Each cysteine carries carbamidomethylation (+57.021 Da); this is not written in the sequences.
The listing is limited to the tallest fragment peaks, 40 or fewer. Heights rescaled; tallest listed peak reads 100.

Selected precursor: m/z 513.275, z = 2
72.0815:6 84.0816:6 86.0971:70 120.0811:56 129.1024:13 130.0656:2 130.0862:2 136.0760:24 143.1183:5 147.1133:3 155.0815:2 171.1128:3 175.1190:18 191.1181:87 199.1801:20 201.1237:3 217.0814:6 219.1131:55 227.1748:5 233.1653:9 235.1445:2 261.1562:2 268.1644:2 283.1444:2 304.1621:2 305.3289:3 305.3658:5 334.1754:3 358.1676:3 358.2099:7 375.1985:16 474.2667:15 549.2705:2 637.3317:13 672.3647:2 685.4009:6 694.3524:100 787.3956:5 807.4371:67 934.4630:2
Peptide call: AFLGYVAER (99%)
PTMs: none; Monoisotopic mass: 1024.5342 Da; Share of listed intensity explained: 82%; Bonds covered: 7 of 8
Fragment annotation: Imm-V = 72.0815 | Imm-L/I = 86.0971 | Imm-F = 120.0811 | Imm-Y = 136.0760 | internal LG-CO = 143.1183 | internal LG = 171.1128 | y1 = 175.1190 | a2 = 191.1181 | b2 = 219.1131 | y2 = 304.1621 | internal LGY = 334.1754 | y3 = 375.1985 | y4 = 474.2667 | y5 = 637.3317 | y6 = 694.3524 | y7 = 807.4371

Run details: Species of origin: Verticillium dahliae JR2. Experimental condition: strain: JR2; material: mycelium; medium: simulated xylem medium; time: 2 days; extract: GFP pull-down eluate. Digest: trypsin. The measurements were made on Q Exactive HF. Multiply charged fragments may be listed at their singly charged m/z, since the data were charge-deconvoluted.